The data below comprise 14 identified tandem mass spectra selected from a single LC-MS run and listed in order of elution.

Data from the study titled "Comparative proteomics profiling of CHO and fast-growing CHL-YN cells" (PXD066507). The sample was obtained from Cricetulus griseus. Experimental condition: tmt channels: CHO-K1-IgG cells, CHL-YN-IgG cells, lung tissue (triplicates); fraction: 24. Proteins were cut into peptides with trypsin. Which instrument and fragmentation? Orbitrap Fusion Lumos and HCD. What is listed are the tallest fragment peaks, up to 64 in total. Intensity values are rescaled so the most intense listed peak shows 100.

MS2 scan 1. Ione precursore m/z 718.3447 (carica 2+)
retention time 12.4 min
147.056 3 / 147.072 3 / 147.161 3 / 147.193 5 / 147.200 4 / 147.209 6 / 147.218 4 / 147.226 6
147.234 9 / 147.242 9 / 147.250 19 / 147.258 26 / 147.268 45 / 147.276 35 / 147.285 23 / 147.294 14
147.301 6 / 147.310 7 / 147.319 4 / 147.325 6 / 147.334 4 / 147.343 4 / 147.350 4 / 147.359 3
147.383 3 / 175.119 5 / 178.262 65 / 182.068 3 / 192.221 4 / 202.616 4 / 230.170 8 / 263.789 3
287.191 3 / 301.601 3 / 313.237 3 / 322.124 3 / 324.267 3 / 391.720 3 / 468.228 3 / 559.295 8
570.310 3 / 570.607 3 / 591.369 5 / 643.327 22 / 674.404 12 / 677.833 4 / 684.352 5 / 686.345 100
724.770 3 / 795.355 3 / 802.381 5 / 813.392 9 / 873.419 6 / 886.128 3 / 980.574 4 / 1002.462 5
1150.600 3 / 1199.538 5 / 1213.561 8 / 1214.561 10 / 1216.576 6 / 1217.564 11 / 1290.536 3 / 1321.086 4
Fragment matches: 175.12 [y1] | 559.30 [y4] | 802.38 [y6] | 873.42 [y7] | 1002.46 [y8] | 287.19 [b1] | 570.31 [b4-CH4SO] | 684.35 [b5-CH4SO] | 813.39 [b6-CH4SO] | 686.35 [p-CH4SO 2+] | 230.17 [whole tag]
What it could be: {"(+229.16)-GM(+15.99)EANEQQQR": 0.90}
Elemental formula: C53[13C]4H95N18[15N]O22S; Theoretical neutral mass: 1434.6724 Da; Matched intensity: 25%; Observed mass: 1434.675 Da

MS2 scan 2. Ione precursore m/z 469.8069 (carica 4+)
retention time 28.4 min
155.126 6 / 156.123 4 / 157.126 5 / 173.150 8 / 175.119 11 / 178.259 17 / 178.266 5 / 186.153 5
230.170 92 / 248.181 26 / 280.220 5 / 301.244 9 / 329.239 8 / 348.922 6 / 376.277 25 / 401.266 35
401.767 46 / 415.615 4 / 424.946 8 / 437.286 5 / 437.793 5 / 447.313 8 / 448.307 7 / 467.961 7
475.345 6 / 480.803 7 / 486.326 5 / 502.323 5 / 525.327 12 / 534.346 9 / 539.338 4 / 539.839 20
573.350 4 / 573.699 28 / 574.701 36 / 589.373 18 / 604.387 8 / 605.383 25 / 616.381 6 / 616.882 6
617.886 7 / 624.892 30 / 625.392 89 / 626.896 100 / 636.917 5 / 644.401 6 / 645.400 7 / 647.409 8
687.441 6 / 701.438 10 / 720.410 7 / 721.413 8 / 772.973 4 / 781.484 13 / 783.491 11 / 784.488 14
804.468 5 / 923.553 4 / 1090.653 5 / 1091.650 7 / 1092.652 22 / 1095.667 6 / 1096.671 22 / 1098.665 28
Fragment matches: 376.28 [y1] | 475.35 [y2] | 604.39 [y3] | 804.47 [y5] | 645.40 [y7 2+] | 636.92 [b5 2+] | 424.95 [b5 3+] | 701.44 [b6 2+] | 467.96 [b6 3+] | 230.17 [whole tag]
What it could be: {"(+229.16)-K(+229.16)K(+229.16)QAEEVK(+229.16)": 0.90}
Elemental formula: C73[13C]16H154N16[15N]4O22; Theoretical neutral mass: 1875.1965 Da; Matched intensity: 18%; Observed mass: 1875.198 Da

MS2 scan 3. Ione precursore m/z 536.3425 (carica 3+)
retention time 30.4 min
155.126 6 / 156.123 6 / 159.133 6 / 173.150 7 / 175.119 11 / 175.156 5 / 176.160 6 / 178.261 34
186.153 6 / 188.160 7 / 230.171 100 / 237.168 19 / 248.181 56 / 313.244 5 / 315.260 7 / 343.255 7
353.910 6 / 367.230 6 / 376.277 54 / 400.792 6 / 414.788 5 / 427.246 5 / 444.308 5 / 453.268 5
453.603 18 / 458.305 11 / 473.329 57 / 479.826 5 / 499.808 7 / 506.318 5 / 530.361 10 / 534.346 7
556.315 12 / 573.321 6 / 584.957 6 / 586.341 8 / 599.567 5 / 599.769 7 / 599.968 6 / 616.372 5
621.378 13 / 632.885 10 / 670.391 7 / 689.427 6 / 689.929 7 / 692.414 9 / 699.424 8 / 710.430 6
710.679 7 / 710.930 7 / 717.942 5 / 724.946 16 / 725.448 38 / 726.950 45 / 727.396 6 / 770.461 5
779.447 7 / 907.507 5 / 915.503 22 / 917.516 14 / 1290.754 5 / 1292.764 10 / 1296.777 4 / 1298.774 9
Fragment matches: 376.28 [y1] | 534.35 [y3] | 621.38 [y4] | 692.41 [y5] | 779.45 [y6] | 907.51 [y7] | 632.89 [y8 2+] | 343.26 [b1] | 414.79 [b3 2+] | 458.31 [b4 2+] | 616.37 [b8 2+] | 315.26 [a1] | 230.17 [whole tag]
What it could be: {"(+229.16)-IK(+229.16)QSASGTK(+229.16)": 0.99}
Elemental formula: C62[13C]12H130N15[15N]3O20; Theoretical neutral mass: 1606.0022 Da; Matched intensity: 29%; Observed mass: 1606.006 Da

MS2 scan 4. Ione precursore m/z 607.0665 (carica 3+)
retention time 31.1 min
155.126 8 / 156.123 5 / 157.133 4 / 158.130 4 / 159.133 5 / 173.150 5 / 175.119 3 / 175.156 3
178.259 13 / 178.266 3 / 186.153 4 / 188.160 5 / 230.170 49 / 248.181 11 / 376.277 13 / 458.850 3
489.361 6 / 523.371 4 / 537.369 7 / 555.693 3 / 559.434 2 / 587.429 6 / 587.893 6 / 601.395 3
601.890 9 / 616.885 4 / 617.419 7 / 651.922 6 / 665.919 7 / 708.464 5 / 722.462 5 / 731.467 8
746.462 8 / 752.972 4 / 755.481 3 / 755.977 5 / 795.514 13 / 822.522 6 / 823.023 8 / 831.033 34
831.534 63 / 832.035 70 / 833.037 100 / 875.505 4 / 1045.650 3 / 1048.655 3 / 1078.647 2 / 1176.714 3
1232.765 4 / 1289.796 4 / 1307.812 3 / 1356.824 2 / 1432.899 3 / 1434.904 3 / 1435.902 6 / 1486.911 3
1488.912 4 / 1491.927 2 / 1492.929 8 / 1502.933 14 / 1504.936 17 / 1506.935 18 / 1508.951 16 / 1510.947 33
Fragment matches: 376.28 [y1] | 489.36 [y2] | 617.42 [y3] | 746.46 [y4] | 875.51 [y5] | 1232.77 [y6] | 616.89 [y6 2+] | 587.43 [b1] | 537.37 [b3 2+] | 601.89 [b4 2+] | 665.92 [b5 2+] | 722.46 [b6 2+] | 559.43 [a1] | 601.40 [p-NH3 3+] | 230.17 [whole tag]
What it could be: {"(+229.16)-K(+229.16)K(+229.16)EEQLK(+229.16)": 0.90}
Elemental formula: C71[13C]16H151N15[15N]4O21; Theoretical neutral mass: 1818.1750 Da; Matched intensity: 19%; Observed mass: 1818.178 Da

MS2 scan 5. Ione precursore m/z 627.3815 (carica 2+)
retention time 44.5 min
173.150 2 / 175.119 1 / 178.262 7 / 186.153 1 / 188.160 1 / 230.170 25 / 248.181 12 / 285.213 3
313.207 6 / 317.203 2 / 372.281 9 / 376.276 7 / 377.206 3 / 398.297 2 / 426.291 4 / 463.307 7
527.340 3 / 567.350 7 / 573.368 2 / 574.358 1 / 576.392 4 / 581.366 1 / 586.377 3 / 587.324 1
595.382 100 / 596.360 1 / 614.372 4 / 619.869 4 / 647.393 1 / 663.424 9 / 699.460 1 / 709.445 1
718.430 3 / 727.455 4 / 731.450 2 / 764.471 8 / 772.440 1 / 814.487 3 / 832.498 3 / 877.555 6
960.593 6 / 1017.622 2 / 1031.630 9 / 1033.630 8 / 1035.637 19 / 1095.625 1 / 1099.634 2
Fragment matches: 376.28 [y1] | 463.31 [y2] | 576.39 [y3] | 663.42 [y4] | 764.47 [y5] | 877.56 [y6] | 377.21 [b1] | 426.29 [b2-CH4SO] | 527.34 [b3-CH4SO] | 614.37 [b4-CH4SO] | 727.46 [b5-CH4SO] | 814.49 [b6-CH4SO] | 595.38 [p-CH4SO 2+] | 230.17 [whole tag]
What it could be: {"(+229.16)-M(+15.99)ITSLSK(+229.16)": 0.90}
Elemental formula: C49[13C]8H102N10[15N]2O16S; Theoretical neutral mass: 1252.7467 Da; Matched intensity: 60%; Observed mass: 1252.748 Da

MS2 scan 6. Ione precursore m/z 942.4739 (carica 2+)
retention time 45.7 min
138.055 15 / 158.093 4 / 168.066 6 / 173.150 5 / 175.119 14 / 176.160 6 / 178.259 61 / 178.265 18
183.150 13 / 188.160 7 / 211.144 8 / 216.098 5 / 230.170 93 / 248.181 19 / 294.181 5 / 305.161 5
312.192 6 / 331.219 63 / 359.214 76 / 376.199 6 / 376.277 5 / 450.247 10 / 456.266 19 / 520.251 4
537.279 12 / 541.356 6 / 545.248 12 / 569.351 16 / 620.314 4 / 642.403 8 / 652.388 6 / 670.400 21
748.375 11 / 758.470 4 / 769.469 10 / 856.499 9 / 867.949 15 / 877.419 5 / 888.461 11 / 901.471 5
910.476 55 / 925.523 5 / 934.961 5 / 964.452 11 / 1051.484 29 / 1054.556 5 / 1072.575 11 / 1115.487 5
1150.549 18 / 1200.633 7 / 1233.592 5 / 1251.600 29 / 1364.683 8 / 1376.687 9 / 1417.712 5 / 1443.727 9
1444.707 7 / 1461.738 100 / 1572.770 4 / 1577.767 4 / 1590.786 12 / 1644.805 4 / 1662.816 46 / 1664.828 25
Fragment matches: 175.12 [y1] | 450.25 [y3] | 537.28 [y4] | 1115.49 [y9] | 359.21 [b1] | 456.27 [b2] | 569.35 [b3] | 670.40 [b4] | 769.47 [b5] | 856.50 [b6] | 1072.58 [b8] | 1200.63 [b9] | 158.09 [y1-NH3] | 305.16 [y2-NH3] | 520.25 [y4-NH3] | 620.31 [y5-CH4SO] | 748.38 [y6-CH4SO] | 877.42 [y7-CH4SO] | 964.45 [y8-CH4SO] | 1051.48 [y9-CH4SO] | 1150.55 [y10-CH4SO] | 1251.60 [y11-CH4SO] | 1364.68 [y12-CH4SO] | 1461.74 [y13-CH4SO] | 652.39 [b4-H2O] | 925.52 [b7-H2O] | 1054.56 [b8-H2O] | 331.22 [a1] | 541.36 [a3] | 642.40 [a4] | 910.48 [p-CH4SO 2+] | 294.18 [int. PIT-H2O] | 312.19 [int. PIT] | 230.17 [whole tag]
What it could be: {"(+229.16)-EPITVSSEQM(+15.99)SQFR": 0.99}
Elemental formula: C77[13C]4H131N20[15N]O28S; Theoretical neutral mass: 1882.9298 Da; Matched intensity: 66%; Observed mass: 1882.933 Da

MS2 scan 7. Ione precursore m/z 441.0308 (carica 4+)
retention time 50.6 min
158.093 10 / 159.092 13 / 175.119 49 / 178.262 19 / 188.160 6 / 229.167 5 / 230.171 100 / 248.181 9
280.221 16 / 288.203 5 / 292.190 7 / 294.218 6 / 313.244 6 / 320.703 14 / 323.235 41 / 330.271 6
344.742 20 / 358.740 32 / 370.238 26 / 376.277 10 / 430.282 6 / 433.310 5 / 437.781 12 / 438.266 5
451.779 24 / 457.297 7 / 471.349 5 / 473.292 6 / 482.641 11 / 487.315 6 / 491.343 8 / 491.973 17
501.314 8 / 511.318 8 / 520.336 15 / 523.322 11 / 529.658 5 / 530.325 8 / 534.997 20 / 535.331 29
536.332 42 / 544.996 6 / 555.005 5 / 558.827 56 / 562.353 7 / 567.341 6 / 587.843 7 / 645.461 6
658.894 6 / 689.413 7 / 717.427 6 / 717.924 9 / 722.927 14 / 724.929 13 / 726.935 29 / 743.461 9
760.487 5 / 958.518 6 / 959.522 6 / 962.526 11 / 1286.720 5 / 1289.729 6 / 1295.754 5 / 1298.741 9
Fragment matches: 175.12 [y1] | 288.20 [y2] | 645.46 [y3] | 323.24 [y3 2+] | 760.49 [y4] | 430.28 [y5 2+] | 523.32 [y6 2+] | 587.84 [y7 2+] | 294.22 [b1 2+] | 358.74 [b2 2+] | 451.78 [b3 2+] | 501.31 [b4 2+] | 558.83 [b5 2+] | 491.97 [b6 3+] | 158.09 [y1-NH3] | 743.46 [y4-NH3] | 159.09 [imm W] | 230.17 [whole tag]
What it could be: {"(+229.16)-K(+229.16)EWVDK(+229.16)LR": 0.99}
Elemental formula: C73[13C]12H140N17[15N]3O19; Theoretical neutral mass: 1760.0917 Da; Matched intensity: 45%; Observed mass: 1760.094 Da

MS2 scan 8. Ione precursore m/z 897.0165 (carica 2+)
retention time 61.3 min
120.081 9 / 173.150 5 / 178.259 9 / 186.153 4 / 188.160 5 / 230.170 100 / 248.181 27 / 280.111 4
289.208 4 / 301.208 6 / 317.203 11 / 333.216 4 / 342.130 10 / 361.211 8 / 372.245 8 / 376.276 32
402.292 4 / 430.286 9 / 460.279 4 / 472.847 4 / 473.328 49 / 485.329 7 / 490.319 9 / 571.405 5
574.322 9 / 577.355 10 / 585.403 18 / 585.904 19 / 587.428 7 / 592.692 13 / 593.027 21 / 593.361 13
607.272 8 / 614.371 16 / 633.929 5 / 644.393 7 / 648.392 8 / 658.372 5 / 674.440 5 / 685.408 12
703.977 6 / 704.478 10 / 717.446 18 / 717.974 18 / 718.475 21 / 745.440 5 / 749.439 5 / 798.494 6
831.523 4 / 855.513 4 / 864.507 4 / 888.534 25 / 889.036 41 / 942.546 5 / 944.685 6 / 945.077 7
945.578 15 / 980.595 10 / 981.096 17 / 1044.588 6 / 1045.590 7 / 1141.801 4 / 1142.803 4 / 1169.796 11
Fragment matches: 376.28 [y1] | 490.32 [y2] | 674.44 [y4] | 1044.59 [y8] | 317.20 [b1] | 430.29 [b2] | 577.36 [b3] | 648.39 [b4] | 749.44 [b5] | 289.21 [a1] | 402.29 [a2] | 120.08 [imm F] | 230.17 [whole tag] | 1045.59 [y8 M+1]
What it could be: {"(+229.16)-SIFATPASDLANK(+229.16)": 0.90}
Elemental formula: C75[13C]8H135N17[15N]2O24; Theoretical neutral mass: 1792.0136 Da; Matched intensity: 28%; Observed mass: 1792.018 Da

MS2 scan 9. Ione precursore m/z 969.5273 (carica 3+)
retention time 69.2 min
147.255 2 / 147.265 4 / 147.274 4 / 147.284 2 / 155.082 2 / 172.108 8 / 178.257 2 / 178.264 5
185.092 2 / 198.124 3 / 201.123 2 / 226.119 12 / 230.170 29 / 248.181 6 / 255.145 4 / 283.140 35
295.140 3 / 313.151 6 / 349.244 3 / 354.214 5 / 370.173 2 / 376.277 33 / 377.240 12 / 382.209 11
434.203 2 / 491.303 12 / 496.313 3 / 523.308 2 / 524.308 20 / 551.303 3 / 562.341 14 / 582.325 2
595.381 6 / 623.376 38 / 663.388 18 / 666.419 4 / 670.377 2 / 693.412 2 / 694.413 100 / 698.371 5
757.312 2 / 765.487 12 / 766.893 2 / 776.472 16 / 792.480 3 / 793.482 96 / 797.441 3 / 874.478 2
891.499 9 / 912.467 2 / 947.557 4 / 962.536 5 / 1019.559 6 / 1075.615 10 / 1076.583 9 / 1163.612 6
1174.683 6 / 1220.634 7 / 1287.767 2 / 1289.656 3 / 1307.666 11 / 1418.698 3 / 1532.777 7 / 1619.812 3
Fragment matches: 376.28 [y1] | 491.30 [y2] | 562.34 [y3] | 663.39 [y4] | 776.47 [y5] | 891.50 [y6] | 962.54 [y7] | 1019.56 [y8] | 1076.58 [y9] | 1163.61 [y10] | 1220.63 [y11] | 1307.67 [y12] | 1532.78 [y14] | 766.89 [y14 2+] | 1619.81 [y15] | 377.24 [b1] | 524.31 [b2] | 623.38 [b3] | 694.41 [b4] | 793.48 [b5] | 947.56 [b7] | 1075.62 [b8] | 1174.68 [b9] | 1287.77 [b10] | 874.48 [y6-NH3] | 1289.66 [y12-H2O] | 1418.70 [y13-NH3] | 349.24 [a1] | 496.31 [a2] | 595.38 [a3] | 666.42 [a4] | 765.49 [a5] | 155.08 [int. PG] | 185.09 [int. SP] | 198.12 [int. PQ-CO] | 201.12 [int. IS] | 226.12 [int. PQ] | 283.14 [int. PGQ] | 295.14 [int. SPQ-H2O] | 313.15 [int. SPQ] | 370.17 [int. PQSG] | 382.21 [int. VPGQ] | 582.33 [int. PGQVIS] | 230.17 [whole tag]
What it could be: {"(+229.16)-FFVAVPGQVISPQSGSGGADLTADK(+229.16)": 0.99}
Elemental formula: C125[13C]8H210N30[15N]2O40; Theoretical neutral mass: 2905.5591 Da; Matched intensity: 90%; Observed mass: 2905.560 Da

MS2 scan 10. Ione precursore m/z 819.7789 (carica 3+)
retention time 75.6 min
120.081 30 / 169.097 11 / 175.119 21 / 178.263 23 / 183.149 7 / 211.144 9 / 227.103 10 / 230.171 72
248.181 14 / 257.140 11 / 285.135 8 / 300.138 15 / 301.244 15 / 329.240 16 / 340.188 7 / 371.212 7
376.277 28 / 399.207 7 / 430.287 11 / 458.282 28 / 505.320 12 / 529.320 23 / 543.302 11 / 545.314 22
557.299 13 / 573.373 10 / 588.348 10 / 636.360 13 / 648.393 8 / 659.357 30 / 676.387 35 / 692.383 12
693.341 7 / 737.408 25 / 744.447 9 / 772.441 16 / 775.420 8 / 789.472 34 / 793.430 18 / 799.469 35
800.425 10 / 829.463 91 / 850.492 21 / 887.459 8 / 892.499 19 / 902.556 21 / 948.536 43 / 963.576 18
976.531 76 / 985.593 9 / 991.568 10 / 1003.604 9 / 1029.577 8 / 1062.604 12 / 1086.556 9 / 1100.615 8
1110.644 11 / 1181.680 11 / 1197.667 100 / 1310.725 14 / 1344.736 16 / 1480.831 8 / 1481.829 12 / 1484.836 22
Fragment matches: 175.12 [y1] | 573.37 [y5] | 799.47 [y7] | 1029.58 [y9] | 1100.62 [y10] | 1197.67 [y11] | 1344.74 [y12] | 430.29 [b2] | 545.31 [b3] | 659.36 [b4] | 772.44 [b5] | 829.46 [b6] | 976.53 [b7] | 557.30 [b8 2+] | 744.45 [a5] | 948.54 [a7] | 300.14 [int. PAM] | 340.19 [int. PEI] | 399.21 [int. PAMV] | 120.08 [imm F] | 230.17 [whole tag]
What it could be: {"(+229.16)-SLDNLGFHFPAMVPEITAIR": 0.99}
Elemental formula: C110[13C]4H178N27[15N]O30S; Theoretical neutral mass: 2456.3089 Da; Matched intensity: 51%; Observed mass: 2456.315 Da

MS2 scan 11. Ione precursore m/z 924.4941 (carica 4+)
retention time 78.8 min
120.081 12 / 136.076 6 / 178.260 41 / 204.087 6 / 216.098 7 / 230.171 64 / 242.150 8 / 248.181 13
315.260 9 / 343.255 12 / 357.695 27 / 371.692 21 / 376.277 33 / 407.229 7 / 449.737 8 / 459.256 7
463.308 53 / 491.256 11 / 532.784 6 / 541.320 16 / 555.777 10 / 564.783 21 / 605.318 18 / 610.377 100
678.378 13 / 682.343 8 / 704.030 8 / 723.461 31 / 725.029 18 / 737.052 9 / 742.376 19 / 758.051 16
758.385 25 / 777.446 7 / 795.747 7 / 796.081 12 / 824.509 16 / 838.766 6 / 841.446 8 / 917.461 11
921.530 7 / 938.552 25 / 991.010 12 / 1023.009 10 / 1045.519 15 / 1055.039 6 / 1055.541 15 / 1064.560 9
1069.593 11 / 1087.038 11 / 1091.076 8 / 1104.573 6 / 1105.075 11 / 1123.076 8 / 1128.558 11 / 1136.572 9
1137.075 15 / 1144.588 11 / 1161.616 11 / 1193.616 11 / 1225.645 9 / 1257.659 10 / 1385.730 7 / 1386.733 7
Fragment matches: 376.28 [y1] | 463.31 [y2] | 610.38 [y3] | 723.46 [y4] | 824.51 [y5] | 938.55 [y6] | 1069.59 [y7] | 343.26 [b1] | 605.32 [b3] | 742.38 [b4] | 371.69 [b4 2+] | 841.45 [b5] | 449.74 [b6 2+] | 1128.56 [b8] | 564.78 [b8 2+] | 1023.01 [b14 2+] | 682.34 [b14 3+] | 1087.04 [b15 2+] | 725.03 [b15 3+] | 1136.57 [b16 2+] | 758.05 [b16 3+] | 795.75 [b17 3+] | 921.53 [y6-NH3] | 541.32 [b3-CH4SO] | 678.38 [b4-CH4SO] | 777.45 [b5-CH4SO] | 491.26 [b7-H2O 2+] | 1064.56 [b8-CH4SO] | 555.78 [b8-H2O 2+] | 1161.62 [b9-CH4SO] | 315.26 [a1] | 216.10 [int. NT] | 242.15 [int. IQ] | 917.46 [int. PSMK(+229.16)ED] | 120.08 [imm F] | 230.17 [whole tag] | 758.39 [b16 3+ M+1] | 796.08 [b17 3+ M+1] | 1137.08 [b16 2+ M+1]
What it could be: {"(+229.16)-LM(+15.99)DHVGTEPSMK(+229.16)EDQVIQLMNTIFSK(+229.16)": 0.99}
Elemental formula: C153[13C]12H271N36[15N]3O49S3; Theoretical neutral mass: 3693.9389 Da; Matched intensity: 72%; Observed mass: 3693.947 Da

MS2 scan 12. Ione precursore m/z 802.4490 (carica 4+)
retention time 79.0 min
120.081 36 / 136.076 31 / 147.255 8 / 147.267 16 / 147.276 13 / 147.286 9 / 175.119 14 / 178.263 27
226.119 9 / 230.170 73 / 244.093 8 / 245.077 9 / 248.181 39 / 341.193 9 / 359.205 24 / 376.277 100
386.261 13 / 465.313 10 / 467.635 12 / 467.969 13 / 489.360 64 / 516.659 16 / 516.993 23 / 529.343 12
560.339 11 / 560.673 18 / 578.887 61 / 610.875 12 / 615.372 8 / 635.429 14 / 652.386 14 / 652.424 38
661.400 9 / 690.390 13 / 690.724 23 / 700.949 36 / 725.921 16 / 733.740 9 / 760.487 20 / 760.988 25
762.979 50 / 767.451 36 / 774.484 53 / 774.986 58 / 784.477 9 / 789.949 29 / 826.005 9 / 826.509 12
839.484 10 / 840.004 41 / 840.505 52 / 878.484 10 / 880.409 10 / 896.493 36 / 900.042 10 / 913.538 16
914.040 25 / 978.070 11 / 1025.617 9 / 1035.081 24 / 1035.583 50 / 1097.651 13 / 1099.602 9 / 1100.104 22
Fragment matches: 376.28 [y1] | 489.36 [y2] | 652.42 [y3] | 767.45 [y4] | 896.49 [y5] | 578.89 [b4 2+] | 386.26 [b4 3+] | 635.43 [b5 2+] | 700.95 [b6 2+] | 467.64 [b6 3+] | 774.48 [b7 2+] | 516.66 [b7 3+] | 840.00 [b8 2+] | 560.34 [b8 3+] | 913.54 [b9 2+] | 1035.08 [b11 2+] | 690.39 [b11 3+] | 1099.60 [b12 2+] | 878.48 [y5-H2O] | 244.09 [int. QD] | 245.08 [int. DE] | 120.08 [imm F] | 136.08 [imm Y] | 230.17 [whole tag] | 467.97 [b6 3+ M+1] | 516.99 [b7 3+ M+1] | 560.67 [b8 3+ M+1] | 690.72 [b11 3+ M+1] | 774.99 [b7 2+ M+1] | 840.51 [b8 2+ M+1] | 914.04 [b9 2+ M+1] | 1035.58 [b11 2+ M+1] | 1100.10 [b12 2+ M+1]
What it could be: {"(+229.16)-K(+229.16)K(+229.16)PDIMFMFQDEIEDYLK(+229.16)": 0.99}
Elemental formula: C137[13C]16H240N26[15N]4O39S2; Theoretical neutral mass: 3205.7579 Da; Matched intensity: 69%; Observed mass: 3205.767 Da

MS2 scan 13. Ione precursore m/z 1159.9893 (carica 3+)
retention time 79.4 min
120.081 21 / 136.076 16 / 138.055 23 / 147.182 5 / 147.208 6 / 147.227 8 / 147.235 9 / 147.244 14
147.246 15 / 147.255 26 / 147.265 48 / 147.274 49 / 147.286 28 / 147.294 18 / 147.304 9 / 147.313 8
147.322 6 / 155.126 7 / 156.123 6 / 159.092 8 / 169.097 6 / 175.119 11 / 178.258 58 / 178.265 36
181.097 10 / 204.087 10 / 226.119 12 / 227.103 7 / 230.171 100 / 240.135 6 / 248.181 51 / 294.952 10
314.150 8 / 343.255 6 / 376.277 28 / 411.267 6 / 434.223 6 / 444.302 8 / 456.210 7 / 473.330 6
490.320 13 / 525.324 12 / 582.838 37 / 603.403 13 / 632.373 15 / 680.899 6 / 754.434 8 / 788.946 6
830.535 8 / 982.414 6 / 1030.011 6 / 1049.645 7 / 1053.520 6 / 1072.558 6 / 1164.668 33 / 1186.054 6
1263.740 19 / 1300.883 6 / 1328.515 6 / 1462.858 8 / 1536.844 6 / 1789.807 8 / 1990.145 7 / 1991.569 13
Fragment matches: 376.28 [y1] | 490.32 [y2] | 603.40 [y3] | 830.54 [y5] | 411.27 [b3 2+] | 1049.65 [b5] | 525.32 [b5 2+] | 1164.67 [b6] | 582.84 [b6 2+] | 1263.74 [b7] | 632.37 [b7 2+] | 680.90 [b8 2+] | 754.43 [b9 2+] | 788.95 [b10-H2O 2+] | 240.14 [int. PAA] | 456.21 [int. PAASE] | 120.08 [imm F] | 136.08 [imm Y] | 230.17 [whole tag]
What it could be: {"(+229.16)-K(+229.16)YAIDDVPFSIPAASEVADLSNIINK(+229.16)": 0.90}
Elemental formula: C150[13C]12H260N33[15N]3O47; Theoretical neutral mass: 3476.9375 Da; Matched intensity: 37%; Observed mass: 3476.946 Da

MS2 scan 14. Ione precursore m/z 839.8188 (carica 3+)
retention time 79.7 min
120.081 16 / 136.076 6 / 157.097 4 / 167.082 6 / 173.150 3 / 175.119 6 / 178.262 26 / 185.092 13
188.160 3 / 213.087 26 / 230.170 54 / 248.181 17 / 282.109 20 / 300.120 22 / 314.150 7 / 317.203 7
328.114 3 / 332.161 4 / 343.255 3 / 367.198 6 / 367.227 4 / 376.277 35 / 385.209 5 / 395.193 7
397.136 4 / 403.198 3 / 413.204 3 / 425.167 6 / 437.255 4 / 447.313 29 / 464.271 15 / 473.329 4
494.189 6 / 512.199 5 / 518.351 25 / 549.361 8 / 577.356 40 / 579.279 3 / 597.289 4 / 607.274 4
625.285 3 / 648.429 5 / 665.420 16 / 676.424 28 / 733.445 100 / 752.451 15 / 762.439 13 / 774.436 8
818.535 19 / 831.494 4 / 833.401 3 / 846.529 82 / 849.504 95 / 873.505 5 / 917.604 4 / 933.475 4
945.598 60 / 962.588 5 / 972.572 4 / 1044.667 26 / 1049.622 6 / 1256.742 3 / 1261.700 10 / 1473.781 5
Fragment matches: 376.28 [y1] | 447.31 [y2] | 518.35 [y3] | 665.42 [y4] | 752.45 [y5] | 849.50 [y6] | 962.59 [y7] | 1049.62 [y8] | 1261.70 [y10] | 1473.78 [y12] | 317.20 [b1] | 464.27 [b2] | 577.36 [b3] | 676.42 [b4] | 733.45 [b5] | 846.53 [b6] | 945.60 [b7] | 1044.67 [b8] | 1256.74 [b10] | 831.49 [y6-H2O] | 549.36 [a3] | 648.43 [a4] | 818.54 [a6] | 917.60 [a7] | 157.10 [int. VG] | 167.08 [int. PS-H2O] | 185.09 [int. PS] | 213.09 [int. PD] | 282.11 [int. PDS-H2O] | 300.12 [int. PDS] | 314.15 [int. PSF-H2O] | 328.11 [int. DPD] | 332.16 [int. PSF] | 385.21 [int. SLPS] | 403.20 [int. PSFA] | 413.20 [int. PDSL] | 425.17 [int. PDPD] | 512.20 [int. PDPDS] | 597.29 [int. PDSLPS] | 625.29 [int. PDPDSL] | 120.08 [imm F] | 230.17 [whole tag]
What it could be: {"(+229.16)-SFLVGIVVPDPDSLPSFAAK(+229.16)": 0.99}
Elemental formula: C113[13C]8H191N23[15N]2O32; Theoretical neutral mass: 2516.4296 Da; Matched intensity: 85%; Observed mass: 2516.435 Da